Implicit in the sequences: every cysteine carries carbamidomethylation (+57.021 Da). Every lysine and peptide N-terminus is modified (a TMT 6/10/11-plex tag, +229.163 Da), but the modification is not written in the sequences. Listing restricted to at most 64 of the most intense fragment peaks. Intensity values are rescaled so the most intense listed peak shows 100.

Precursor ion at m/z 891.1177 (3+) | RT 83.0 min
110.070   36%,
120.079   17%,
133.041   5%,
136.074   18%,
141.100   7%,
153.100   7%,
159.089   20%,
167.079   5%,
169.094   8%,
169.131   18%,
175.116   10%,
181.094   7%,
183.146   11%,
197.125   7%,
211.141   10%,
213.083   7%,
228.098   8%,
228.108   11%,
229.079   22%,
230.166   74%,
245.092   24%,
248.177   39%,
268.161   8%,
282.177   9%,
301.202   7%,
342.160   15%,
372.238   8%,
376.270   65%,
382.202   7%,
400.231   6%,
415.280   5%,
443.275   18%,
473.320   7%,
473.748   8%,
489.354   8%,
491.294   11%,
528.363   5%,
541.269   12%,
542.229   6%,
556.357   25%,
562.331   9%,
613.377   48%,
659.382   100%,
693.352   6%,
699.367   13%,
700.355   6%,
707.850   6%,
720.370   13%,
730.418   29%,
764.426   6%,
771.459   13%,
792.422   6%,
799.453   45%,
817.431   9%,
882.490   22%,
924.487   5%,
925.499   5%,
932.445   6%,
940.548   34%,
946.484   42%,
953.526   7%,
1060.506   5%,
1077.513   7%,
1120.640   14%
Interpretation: AAAIGWM[Oxidation]PVANCPM[Oxidation]PLAPADK (confident, 99%)
Modifications: oxidation on M7 and oxidation on M14
Mass error: -15.9 ppm
Matched intensity: 68%
Cleavages seen: 13 of 20
Protein match: A-type voltage-gated potassium channel KCND3 (Kcnd3, Q9Z0V1)
Measured neutral mass: 2670.331 Da
Fragment assignments: 133.04 imm(C(cam)), 141.10 AP-28 internal, 159.09 imm(W), 169.09 AP internal, 169.13 PV-28 internal, 183.15 PL-28 internal, 197.13 PV internal, 211.14 PL internal, 230.17 tag ion, 245.09 M[Oxidation]P internal, 268.16 PVA internal, 282.18 PLA internal, 301.20 b1, 372.24 b2, 376.27 y1, 382.20 PVAN internal, 415.28 a3, 443.28 b3, 491.29 y2, 528.36 a4, 542.23 PVANC internal, 556.36 b4, 562.33 y3, 613.38 b5, 659.38 y4, 730.42 y5, 771.46 a6, 799.45 b6, 882.49 b7-64, 940.55 y7, 946.48 b7, 1120.64 y9-64

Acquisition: organism=Mus musculus. Recorded for this sample: run type: fraction series; material: striatum; mixed conditions: vehicle + L-dopa and sitagliptin + L-dopa; fraction: fraction 11. Protease used: trypsin. The instrument was Orbitrap Exploris 240, and the fragmentation method was HCD.